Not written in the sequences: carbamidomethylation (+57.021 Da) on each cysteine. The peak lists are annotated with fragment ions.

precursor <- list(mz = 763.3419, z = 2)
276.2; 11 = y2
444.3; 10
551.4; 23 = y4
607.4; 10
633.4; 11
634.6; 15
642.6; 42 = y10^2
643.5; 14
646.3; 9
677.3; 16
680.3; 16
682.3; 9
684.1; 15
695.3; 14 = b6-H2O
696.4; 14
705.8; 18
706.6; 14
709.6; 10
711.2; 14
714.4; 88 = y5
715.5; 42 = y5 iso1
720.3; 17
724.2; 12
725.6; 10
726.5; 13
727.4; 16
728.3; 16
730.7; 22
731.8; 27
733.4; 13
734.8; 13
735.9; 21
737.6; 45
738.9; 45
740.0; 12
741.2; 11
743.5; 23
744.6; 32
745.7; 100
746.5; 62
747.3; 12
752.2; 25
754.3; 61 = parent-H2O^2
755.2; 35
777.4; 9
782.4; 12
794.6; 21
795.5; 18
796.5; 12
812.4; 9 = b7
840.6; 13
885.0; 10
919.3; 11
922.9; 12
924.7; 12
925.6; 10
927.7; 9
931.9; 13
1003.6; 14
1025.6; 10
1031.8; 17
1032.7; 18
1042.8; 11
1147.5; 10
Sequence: EINQNNVYCDTR [90%]
Molecular formula: C61H96N20O24S
Precursor mass error: +4.3 ppm
Explained intensity: 22%
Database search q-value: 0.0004
Observed mass: 1524.669 Da

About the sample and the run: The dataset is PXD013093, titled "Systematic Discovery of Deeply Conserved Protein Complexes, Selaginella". Material from Selaginella moellendorffii was analysed. The sample: run type: fraction series; material: green tissue; extract: native protein extract, size exclusion chromatography; fraction: SEC fraction 30. The sample was digested using trypsin. Data acquired on Orbitrap Fusion Lumos. Fragment masses are of low resolution, good to about 0.5 m/z.